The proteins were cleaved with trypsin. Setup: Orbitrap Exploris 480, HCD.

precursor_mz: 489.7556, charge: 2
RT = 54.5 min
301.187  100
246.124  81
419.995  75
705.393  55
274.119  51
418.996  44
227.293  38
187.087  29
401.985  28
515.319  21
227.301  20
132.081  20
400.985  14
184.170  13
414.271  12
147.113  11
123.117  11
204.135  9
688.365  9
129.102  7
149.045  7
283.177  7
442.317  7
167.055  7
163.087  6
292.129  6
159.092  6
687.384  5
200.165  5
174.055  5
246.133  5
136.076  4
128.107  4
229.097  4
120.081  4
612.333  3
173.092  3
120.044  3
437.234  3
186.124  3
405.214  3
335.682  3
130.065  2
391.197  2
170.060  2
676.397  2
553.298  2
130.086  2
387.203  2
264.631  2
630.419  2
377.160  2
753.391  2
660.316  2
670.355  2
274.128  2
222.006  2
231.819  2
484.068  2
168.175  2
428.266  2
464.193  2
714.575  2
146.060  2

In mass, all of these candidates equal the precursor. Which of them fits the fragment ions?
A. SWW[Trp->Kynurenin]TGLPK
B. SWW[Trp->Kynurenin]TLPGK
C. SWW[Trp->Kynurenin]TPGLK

SWW[Trp->Kynurenin]TLPGK, choice B. Counting the matched b and y ions gives 6 for A, 8 for B and 6 for C.

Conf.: strong
Ion assignments: y3 at 301.19; a2 at 246.12; y6 at 705.39; b2 at 274.12; y5 at 515.32; y4 at 414.27; y1 at 147.11; y2 at 204.14; y6-NH3 at 688.37; y1-H2O at 129.10; y3-H2O at 283.18; int W[Trp->Kynurenin]T at 292.13; immonium W at 159.09; y6-H2O at 687.38; y7-H2O++ at 437.23; y2-H2O at 186.12; int W[Trp->Kynurenin]TL at 405.21; y1-NH3 at 130.09; int W[Trp->Kynurenin]TL-H2O at 387.20; int WW[Trp->Kynurenin] at 377.16; b5-H2O at 660.32; b3 at 464.19